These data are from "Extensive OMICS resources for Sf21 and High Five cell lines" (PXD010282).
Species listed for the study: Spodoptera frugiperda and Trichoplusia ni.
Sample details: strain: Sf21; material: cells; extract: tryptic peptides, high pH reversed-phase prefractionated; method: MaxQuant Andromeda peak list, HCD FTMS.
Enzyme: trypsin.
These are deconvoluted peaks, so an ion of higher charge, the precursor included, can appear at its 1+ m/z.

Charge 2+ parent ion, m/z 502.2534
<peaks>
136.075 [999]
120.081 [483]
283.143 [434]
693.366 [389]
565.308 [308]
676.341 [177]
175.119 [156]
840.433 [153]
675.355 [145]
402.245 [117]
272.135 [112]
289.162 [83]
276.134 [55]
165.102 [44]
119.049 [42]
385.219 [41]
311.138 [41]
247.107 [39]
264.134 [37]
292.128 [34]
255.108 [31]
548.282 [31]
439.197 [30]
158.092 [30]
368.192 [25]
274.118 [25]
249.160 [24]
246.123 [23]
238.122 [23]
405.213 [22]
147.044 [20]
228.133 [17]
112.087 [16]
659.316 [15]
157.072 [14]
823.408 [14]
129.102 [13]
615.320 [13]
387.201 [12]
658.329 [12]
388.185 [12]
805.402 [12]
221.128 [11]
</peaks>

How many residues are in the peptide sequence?
Peptide length = 7 residues.

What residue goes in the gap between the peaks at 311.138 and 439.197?
Gap of 128.059 observed, consistent with residue mass 128.059 for glutamine (Q).

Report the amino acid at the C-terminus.
Arginine, symbol R.

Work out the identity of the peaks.
175.12  y(1)
289.16  y(2)
402.25  y(3)
565.31  y(4)
693.37  y(5)
840.43  y(6)
311.14  b(2)
439.20  b(3)
158.09  y(1)-NH3
272.14  y(2)-NH3
385.22  y(3)-NH3
548.28  y(4)-NH3
676.34  y(5)-NH3
823.41  y(6)-NH3
283.14  a(2)
228.13  LN internal
264.13  QY-CO internal
276.13  FQ internal
292.13  QY internal
405.21  QYL internal
112.09  imm. R-NH3
120.08  imm. F
136.08  imm. Y

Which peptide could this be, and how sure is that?
1. YFQYLNR (high, 99%)